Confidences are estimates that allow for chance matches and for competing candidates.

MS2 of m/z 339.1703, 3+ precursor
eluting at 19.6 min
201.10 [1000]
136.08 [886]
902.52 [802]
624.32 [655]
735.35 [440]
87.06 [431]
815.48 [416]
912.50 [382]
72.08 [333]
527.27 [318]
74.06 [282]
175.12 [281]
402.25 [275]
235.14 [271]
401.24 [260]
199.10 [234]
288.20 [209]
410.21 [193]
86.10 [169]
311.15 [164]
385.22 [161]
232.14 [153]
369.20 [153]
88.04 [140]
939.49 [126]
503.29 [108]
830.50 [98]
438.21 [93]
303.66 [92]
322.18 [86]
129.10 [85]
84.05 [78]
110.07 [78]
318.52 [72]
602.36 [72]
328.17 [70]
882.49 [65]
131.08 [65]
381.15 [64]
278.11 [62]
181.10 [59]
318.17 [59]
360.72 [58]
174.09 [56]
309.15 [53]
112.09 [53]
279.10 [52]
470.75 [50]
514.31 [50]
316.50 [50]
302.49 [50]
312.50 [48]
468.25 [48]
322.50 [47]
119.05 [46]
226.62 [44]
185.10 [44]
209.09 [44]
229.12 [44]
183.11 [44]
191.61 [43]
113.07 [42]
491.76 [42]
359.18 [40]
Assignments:
136.08  imm Y
624.32  y6
735.35  y7-H2O
72.08  imm V
527.27  y5
74.06  imm T
175.12  y1
235.14  a2
232.14  y2
369.20  y3
303.66  y6-H2O++
84.05  imm E-H2O
110.07  imm H
112.09  imm R-NH3
185.10  y3++
Sequences that fit:
1. YVEPGTHGR, probability 0.99
Elemental formula: C44H66N14O14
Cleavages seen: 5 of 8
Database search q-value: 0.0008
Source protein: Lipase maturation factor 2 (LMF2, Q9BU23)
Organism: Homo sapiens
Precursor neutral mass: 1014.489 Da
Looks chimeric with: NSGRVTNLR (3+, m/z 339.52): y2 288.20, y3 402.25, y4 503.29, y5 602.36, y7 815.48, y8 902.52

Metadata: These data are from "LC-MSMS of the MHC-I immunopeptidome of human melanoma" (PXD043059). Sample source (organism): Homo sapiens. The sample: extract: MHC class I immunoprecipitated peptides. The spectra come from peptides that were not subjected to protease digestion. These spectra were measured on orbitrap.